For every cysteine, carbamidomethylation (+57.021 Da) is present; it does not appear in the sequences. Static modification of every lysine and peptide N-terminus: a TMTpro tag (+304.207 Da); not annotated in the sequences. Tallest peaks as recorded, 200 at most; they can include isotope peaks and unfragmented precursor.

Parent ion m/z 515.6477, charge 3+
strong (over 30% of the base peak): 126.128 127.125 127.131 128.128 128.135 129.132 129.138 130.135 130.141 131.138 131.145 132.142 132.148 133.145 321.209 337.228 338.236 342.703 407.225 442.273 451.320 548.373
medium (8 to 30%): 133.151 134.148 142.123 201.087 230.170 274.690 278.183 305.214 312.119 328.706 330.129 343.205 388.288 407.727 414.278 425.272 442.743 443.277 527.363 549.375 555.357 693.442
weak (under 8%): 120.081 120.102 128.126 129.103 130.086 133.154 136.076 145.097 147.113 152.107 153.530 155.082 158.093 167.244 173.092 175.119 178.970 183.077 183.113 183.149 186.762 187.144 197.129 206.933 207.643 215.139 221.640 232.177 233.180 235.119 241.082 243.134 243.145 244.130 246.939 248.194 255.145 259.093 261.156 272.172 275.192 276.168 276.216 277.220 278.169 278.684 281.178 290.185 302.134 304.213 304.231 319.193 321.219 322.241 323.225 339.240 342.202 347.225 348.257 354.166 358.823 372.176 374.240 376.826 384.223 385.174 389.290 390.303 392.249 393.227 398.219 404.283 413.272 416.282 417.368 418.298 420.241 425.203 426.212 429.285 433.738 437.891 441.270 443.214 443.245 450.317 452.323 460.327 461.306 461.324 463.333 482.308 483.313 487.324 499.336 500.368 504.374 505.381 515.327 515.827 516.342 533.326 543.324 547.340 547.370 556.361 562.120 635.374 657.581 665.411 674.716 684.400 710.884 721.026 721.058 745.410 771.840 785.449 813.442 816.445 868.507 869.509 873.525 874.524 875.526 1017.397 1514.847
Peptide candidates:
#1 HIEEALPK [99%]
Mods: only the fixed ones
Precursor error: -0.4 ppm
Intensity explained: 64%
Backbone bonds with an ion: 7 of 7
Source protein: Interferon-induced protein with tetratricopeptide repeats 1B-like (Ifit1bl, A0ABK0L9D4)
Residues: 251-258
Organism: Rattus norvegicus
Matched peaks:
y1 451.320
y2 548.373
y2²⁺ 274.690
b1 442.273
b1²⁺ 221.640
b2 555.357
b2²⁺ 278.183
b3 684.400
b3²⁺ 342.703
b4 813.442
b4²⁺ 407.225
b5²⁺ 442.743
y7-H2O²⁺ 543.324
b4-H2O²⁺ 398.219
b5-H2O²⁺ 433.738
a1 414.278
a2 527.363
a4 785.449
EEA-H2O internal 312.119
EEA internal 330.129
IEE-H2O internal 354.166
IEE internal 372.176
IEEA internal 443.214
cleaved tag 305.214
tag reporter 126.128
tag reporter 127.125
tag reporter 127.131
tag reporter 128.126
tag reporter 128.128
tag reporter 128.135
tag reporter 129.132
tag reporter 129.138
tag reporter 130.135
tag reporter 130.141
tag reporter 131.138
tag reporter 131.145
tag reporter 132.142
tag reporter 132.148
tag reporter 133.145
tag reporter 133.151
tag reporter 133.154
tag reporter 134.148
y2²⁺+i 275.192
b2²⁺+i 278.684
b3²⁺+i 343.205
b4²⁺+i 407.727
b5²⁺+i 443.245
y1+i 452.323
y2+i 549.375
b2+i 556.361

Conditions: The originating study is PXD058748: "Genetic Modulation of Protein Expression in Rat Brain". The material is from Rattus norvegicus. Conditions of this sample: material: whole brain. The proteins underwent trypsin digestion. Spectra were acquired by HCD fragmentation; the instrument was Orbitrap Fusion.